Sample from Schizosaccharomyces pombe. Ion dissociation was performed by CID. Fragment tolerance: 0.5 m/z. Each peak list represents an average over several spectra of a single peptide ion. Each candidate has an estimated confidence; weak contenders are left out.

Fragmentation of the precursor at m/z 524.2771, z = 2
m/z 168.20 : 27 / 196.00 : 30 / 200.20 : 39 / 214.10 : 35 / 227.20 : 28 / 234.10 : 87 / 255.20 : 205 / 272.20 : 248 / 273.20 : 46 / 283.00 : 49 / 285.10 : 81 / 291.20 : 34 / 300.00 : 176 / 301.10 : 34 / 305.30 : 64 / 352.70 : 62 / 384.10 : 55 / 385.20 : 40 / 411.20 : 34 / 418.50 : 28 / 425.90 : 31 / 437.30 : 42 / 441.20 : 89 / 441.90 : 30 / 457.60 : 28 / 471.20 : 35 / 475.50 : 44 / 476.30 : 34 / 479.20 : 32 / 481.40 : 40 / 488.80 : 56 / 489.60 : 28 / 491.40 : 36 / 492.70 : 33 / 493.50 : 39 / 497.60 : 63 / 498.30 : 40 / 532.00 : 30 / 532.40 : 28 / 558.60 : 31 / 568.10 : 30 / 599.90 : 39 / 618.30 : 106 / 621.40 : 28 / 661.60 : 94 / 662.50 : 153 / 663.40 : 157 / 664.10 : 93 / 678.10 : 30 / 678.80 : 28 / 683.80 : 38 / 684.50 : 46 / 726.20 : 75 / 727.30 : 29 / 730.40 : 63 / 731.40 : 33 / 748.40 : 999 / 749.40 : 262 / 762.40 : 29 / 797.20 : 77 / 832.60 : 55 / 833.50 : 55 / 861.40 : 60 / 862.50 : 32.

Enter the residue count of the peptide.
Number of residues: 9.

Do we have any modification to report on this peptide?
Nope.

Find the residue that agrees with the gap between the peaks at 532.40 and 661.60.
The gap equals 129.20 and corresponds to glutamate (E), which has a residue mass of 129.04.

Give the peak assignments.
{"234.10": "y2", "272.20": "a2", "300.00": "b2", "305.30": "y3", "498.30": "b4-H2O", "532.40": "y5", "661.60": "y6", "730.40": "y7-H2O", "748.40": "y7", "749.40": "y7 M+1", "861.40": "y8", "862.50": "y8 M+1"}

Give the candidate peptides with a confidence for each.
WLSENIASK (confident, 99%)

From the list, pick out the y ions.
y2, y3, y5, y6, y7 and y8.

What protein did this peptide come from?
Ran GTPase-activating protein 1 (rna1, P41391), residues 51 to 59.

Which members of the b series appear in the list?
b2.